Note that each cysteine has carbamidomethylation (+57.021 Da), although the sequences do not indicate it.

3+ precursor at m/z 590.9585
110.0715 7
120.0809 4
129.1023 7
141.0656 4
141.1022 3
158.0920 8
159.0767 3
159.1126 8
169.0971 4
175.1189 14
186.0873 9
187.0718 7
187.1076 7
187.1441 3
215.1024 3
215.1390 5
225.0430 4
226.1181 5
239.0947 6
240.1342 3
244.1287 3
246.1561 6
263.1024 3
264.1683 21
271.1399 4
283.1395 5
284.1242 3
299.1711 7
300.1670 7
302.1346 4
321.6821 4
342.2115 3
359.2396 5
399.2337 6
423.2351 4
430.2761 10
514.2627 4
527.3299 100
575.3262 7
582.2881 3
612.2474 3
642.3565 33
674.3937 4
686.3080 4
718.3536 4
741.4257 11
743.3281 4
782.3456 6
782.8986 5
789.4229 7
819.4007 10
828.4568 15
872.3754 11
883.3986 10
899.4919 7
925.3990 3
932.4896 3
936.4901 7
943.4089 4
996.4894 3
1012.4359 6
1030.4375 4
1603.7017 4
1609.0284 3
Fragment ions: y1 +R 175.1189 | y2 +A 246.1561 | y3 +I 359.2396 | y4 +A 430.2761 | y5 +P 527.3299 | y5 2+ 264.1683 | y6 +D 642.3565 | y6 2+ 321.6821 | y7 +V 741.4257 | y8 +S 828.4568 | y9 +A 899.4919 | b2 +GK(gg) 300.1670 | b3 +V 399.2337 | b4 +D 514.2627 | b6 +GD 686.3080 | b7 +G 743.3281 | b8 +E 872.3754 | b9 +A 943.4089 | b10 +S 1030.4375 | y1-NH3 158.0920 | y3-NH3 342.2115 | b2-NH3 283.1395 | b9-H2O 925.3990 | b10-H2O 1012.4359 | AS-H2O internal 141.0656 | PA-CO internal 141.1022 | AS internal 159.0767 | SV-CO internal 159.1126 | PA internal 169.0971 | GE internal 187.0718 | SV internal 187.1076 | VD internal 215.1024 | DPA internal 284.1242 | SVD internal 302.1346
Suggested sequence: GK(gg)VDGDGEASVDPAIAR - 0.99
Cleavages seen: 14 of 16
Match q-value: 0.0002
From protein: Duf895 domain membrane protein (A0A0F7SM46)
Taxon: Phaffia rhodozyma

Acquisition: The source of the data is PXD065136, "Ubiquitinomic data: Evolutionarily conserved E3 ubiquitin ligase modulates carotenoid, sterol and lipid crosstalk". The sample material stems from Phaffia rhodozyma. Experimental condition: strain: CBS 6938; genotype: wild type; material: cells; time: 12 h culture; extract: K-ε-GG ubiquitin remnant peptide enrichment. The protein sample was treated with trypsin for digestion. Run on Q Exactive HF-X, fragmented with HCD.